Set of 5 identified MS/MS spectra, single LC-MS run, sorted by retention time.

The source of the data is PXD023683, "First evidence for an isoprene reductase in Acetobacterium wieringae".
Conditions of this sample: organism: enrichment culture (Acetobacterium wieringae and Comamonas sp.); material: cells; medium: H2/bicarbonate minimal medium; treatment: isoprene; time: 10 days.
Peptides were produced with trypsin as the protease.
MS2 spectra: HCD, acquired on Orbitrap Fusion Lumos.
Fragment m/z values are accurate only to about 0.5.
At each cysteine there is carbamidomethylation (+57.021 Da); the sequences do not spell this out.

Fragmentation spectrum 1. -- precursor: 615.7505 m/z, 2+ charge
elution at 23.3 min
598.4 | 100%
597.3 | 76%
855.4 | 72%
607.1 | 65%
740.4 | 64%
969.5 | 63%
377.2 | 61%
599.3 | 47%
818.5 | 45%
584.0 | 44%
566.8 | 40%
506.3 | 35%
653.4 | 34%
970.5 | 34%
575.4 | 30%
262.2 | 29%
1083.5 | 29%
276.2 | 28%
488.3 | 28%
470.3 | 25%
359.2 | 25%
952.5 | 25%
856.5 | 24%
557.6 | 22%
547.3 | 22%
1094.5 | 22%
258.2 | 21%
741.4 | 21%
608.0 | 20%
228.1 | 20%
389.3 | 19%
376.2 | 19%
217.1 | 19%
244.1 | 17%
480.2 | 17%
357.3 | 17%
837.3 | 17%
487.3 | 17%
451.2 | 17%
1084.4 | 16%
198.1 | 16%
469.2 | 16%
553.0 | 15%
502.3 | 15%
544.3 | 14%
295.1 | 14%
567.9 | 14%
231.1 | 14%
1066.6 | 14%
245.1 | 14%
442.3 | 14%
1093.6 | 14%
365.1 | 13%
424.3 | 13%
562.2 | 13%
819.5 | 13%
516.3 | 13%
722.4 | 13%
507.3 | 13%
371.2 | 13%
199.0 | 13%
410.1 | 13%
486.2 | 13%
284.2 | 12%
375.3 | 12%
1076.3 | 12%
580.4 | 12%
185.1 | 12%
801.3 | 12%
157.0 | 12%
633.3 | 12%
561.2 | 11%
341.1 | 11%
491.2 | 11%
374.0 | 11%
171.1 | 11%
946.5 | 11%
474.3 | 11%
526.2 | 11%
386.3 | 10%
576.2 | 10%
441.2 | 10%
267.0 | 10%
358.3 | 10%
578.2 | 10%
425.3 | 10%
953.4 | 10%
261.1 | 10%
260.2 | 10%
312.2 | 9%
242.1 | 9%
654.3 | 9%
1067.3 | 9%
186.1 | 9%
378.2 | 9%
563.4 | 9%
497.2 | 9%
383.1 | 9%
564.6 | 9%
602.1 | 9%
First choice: M(+15.99)NNDSFETEK
Confidence in the match: 99%
Modifications: oxidation on M1; Precursor error: -0.5 ppm; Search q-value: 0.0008; Measured neutral mass: 1229.486 Da; Order taken from the database: E9-K10
Identified fragments: y2 = 276.2, y3 = 377.2, y4 = 506.3, y5 = 653.4, y6 = 740.4, y7 = 855.4, y8 = 969.5, y9 = 1083.5, b2 = 262.2, b3 = 376.2, b4 = 491.2, b5 = 578.2, y2-H2O = 258.2, y4-H2O = 488.3, y6-H2O = 722.4, y8-NH3 = 952.5, b2-H2O = 244.1, b3-NH3 = 359.2, b5-NH3 = 561.2, p-H2O^2+ = 607.1, y3 isotope = 378.2, y4 isotope = 507.3, y5 isotope = 654.3, y6 isotope = 741.4, y7 isotope = 856.5, y8-NH3 isotope = 953.4, y8 isotope = 970.5

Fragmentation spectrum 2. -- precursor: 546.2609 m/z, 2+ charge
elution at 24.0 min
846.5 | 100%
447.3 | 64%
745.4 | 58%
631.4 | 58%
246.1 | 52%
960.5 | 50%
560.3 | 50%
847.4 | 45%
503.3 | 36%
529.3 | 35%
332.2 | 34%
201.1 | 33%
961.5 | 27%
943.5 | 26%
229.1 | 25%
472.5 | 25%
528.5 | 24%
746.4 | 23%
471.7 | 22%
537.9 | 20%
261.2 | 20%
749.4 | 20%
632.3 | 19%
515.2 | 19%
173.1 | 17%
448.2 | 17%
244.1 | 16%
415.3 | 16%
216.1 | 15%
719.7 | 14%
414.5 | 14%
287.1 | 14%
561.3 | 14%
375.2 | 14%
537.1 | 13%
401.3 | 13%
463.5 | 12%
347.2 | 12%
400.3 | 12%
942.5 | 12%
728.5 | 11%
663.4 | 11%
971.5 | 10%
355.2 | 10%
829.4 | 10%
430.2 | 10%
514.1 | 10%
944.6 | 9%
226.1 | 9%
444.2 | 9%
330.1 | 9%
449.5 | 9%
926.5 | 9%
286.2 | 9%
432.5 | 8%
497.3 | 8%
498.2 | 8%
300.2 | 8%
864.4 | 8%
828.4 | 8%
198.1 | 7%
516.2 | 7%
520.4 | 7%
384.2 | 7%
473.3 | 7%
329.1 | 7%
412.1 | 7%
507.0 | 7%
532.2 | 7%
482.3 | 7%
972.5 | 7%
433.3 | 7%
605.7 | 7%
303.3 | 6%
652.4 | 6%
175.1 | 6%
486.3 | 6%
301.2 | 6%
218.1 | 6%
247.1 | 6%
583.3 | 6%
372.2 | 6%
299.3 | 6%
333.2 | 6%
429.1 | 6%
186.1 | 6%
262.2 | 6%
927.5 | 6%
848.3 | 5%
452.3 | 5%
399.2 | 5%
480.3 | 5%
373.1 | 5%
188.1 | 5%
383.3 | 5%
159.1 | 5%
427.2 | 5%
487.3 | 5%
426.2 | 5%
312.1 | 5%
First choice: MNTNAIDANK
Confidence in the match: 99%
Modifications: none; Precursor error: -0.4 ppm; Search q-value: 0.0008; Measured neutral mass: 1090.507 Da; Order taken from the database: N9-K10
Identified fragments: y2 = 261.2, y3 = 332.2, y4 = 447.3, y5 = 560.3, y6 = 631.4, y7 = 745.4, y8 = 846.5, y9 = 960.5, b2 = 246.1, b3 = 347.2, b5 = 532.2, y2-NH3 = 244.1, y4-H2O = 429.1, y4-NH3 = 430.2, y8-H2O = 828.4, y8-NH3 = 829.4, y9-H2O = 942.5, y9-NH3 = 943.5, b2-NH3 = 229.1, b3-H2O = 329.1, b3-NH3 = 330.1, b4-NH3 = 444.2, b5-NH3 = 515.2, a2 = 218.1, y4 isotope = 448.2, b5-NH3 isotope = 516.2, y5 isotope = 561.3, y6 isotope = 632.3, y7 isotope = 746.4, y8 isotope = 847.4, y9-NH3 isotope = 944.6, y9 isotope = 961.5

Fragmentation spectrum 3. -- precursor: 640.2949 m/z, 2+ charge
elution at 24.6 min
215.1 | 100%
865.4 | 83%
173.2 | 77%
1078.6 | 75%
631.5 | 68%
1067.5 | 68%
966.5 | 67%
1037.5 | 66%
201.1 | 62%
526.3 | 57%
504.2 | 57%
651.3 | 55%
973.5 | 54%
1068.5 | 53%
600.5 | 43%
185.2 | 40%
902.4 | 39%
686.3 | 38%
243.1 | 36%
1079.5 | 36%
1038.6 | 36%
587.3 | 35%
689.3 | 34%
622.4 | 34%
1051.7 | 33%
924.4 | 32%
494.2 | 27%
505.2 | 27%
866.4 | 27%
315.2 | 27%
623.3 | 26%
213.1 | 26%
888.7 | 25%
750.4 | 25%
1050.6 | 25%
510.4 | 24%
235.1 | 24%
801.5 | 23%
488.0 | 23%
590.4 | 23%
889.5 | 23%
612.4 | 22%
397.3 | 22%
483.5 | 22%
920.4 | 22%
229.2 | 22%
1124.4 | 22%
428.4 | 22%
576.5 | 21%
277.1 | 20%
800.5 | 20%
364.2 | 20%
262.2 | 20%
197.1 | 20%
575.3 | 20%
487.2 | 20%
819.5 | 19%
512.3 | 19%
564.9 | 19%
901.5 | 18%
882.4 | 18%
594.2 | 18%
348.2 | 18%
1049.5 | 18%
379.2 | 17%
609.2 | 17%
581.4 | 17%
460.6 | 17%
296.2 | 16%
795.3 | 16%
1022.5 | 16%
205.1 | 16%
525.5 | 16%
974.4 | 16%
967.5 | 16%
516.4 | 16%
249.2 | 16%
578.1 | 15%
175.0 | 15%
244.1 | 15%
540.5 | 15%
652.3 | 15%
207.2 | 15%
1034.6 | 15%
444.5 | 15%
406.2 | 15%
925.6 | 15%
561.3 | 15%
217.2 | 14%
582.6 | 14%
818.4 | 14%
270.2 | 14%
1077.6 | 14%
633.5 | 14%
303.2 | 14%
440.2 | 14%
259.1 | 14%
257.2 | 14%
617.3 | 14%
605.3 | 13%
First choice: ELATDVM(+15.99)GNADK
Confidence in the match: 99%
Modifications: oxidation on M7; Precursor error: -0.7 ppm; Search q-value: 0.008; Measured neutral mass: 1278.575 Da; Order taken from the database: E1-L2, G8-A10, D11-K12
Identified fragments: y2 = 262.2, y5 = 504.2, y6 = 651.3, y7 = 750.4, y8 = 865.4, y9 = 966.5, y10 = 1037.5, b2 = 243.1, y3-H2O = 315.2, y5-NH3 = 487.2, b3-H2O = 296.2, b4-H2O = 397.3, b5-H2O = 512.3, a2 = 215.1, p-H2O^2+ = 631.5, y6 isotope = 652.3, y8 isotope = 866.4, y9 isotope = 967.5, y10 isotope = 1038.6

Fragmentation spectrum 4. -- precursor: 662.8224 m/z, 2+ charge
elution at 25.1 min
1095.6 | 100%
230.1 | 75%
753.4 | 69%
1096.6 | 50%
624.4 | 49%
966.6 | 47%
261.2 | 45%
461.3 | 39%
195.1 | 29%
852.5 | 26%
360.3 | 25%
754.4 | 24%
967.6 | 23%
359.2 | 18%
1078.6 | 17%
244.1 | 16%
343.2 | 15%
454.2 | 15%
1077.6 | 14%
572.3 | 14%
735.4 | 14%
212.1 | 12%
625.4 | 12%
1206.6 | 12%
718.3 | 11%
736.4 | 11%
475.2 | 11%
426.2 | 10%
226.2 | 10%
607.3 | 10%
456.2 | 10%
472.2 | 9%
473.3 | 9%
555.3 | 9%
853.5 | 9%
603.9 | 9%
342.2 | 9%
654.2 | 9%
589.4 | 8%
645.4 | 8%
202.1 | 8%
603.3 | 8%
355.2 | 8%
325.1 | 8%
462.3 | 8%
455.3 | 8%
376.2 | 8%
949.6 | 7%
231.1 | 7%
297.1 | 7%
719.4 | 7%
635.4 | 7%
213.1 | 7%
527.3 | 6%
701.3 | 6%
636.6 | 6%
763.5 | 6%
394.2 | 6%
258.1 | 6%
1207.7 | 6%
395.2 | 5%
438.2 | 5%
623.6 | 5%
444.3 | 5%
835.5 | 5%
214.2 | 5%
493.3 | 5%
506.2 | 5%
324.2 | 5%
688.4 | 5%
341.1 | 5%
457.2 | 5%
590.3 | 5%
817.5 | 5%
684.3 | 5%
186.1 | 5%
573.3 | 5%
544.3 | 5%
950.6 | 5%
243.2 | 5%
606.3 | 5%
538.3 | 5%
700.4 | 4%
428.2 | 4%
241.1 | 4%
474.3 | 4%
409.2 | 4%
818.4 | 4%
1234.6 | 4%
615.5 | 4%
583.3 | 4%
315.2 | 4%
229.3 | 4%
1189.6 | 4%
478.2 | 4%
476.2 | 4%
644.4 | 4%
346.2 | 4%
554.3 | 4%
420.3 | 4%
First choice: TQENVEYTVNK
Confidence in the match: 99%
Modifications: none; Precursor error: -0.3 ppm; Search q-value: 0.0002; Measured neutral mass: 1323.630 Da; Order taken from the database: T1-Q2, N10-K11
Identified fragments: y2 = 261.2, y3 = 360.3, y4 = 461.3, y5 = 624.4, y6 = 753.4, y7 = 852.5, y8 = 966.6, y9 = 1095.6, b2 = 230.1, b3 = 359.2, b4 = 473.3, b5 = 572.3, b6 = 701.3, y2-H2O = 243.2, y2-NH3 = 244.1, y3-NH3 = 343.2, y4-NH3 = 444.3, y5-H2O = 606.3, y5-NH3 = 607.3, y6-H2O = 735.4, y7-NH3 = 835.5, y8-NH3 = 949.6, y9-H2O = 1077.6, y9-NH3 = 1078.6, y10-NH3 = 1206.6, y10-H2O^2+ = 603.3, b2-H2O = 212.1, b3-H2O = 341.1, b4-NH3 = 456.2, b5-H2O = 554.3, b5-NH3 = 555.3, b6-NH3 = 684.3, a2 = 202.1, a5 = 544.3, y3-H2O or b3-NH3 = 342.2, y4 isotope = 462.3, b5 isotope = 573.3, y5 isotope = 625.4, y6 isotope = 754.4, y7 isotope = 853.5, y8-NH3 isotope = 950.6, y8 isotope = 967.6, y9 isotope = 1096.6, y10-NH3 isotope = 1207.7

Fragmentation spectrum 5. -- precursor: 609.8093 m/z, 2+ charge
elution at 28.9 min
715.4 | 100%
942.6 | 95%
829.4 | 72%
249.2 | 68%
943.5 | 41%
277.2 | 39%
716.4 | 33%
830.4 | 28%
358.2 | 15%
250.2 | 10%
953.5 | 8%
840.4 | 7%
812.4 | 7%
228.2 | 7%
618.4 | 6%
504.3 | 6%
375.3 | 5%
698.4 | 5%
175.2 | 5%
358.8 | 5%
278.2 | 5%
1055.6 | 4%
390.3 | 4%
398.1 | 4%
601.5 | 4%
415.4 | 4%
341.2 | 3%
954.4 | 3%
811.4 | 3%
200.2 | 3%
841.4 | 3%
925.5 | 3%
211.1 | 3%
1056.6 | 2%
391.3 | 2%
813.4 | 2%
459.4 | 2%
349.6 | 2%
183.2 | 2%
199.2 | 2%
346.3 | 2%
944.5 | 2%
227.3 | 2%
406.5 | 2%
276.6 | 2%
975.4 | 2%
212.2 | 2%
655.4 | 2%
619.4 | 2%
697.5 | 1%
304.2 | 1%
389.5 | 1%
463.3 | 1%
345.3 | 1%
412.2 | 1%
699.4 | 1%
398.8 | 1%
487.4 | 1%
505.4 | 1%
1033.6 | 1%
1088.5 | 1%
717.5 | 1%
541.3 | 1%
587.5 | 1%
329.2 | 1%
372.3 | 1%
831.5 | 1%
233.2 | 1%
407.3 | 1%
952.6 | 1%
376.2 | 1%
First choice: YIINPNEAER
Confidence in the match: 99%
Modifications: none; Precursor error: -0.0 ppm; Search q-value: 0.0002; Measured neutral mass: 1217.604 Da; Order taken from the database: N6-E7, A8-E9
Identified fragments: y1 = 175.2, y3 = 375.3, y5 = 618.4, y6 = 715.4, y7 = 829.4, y7^2+ = 415.4, y8 = 942.6, y9 = 1055.6, b2 = 277.2, b3 = 390.3, y7-H2O = 811.4, y7-NH3 = 812.4, y8-NH3 = 925.5, a2 = 249.2, y3-NH3 or y6^2+ = 358.2, y3 isotope = 376.2, y5 isotope = 619.4, y6 isotope = 716.4, y7-NH3 isotope = 813.4, y7 isotope = 830.4, y8 isotope = 943.5, y9 isotope = 1056.6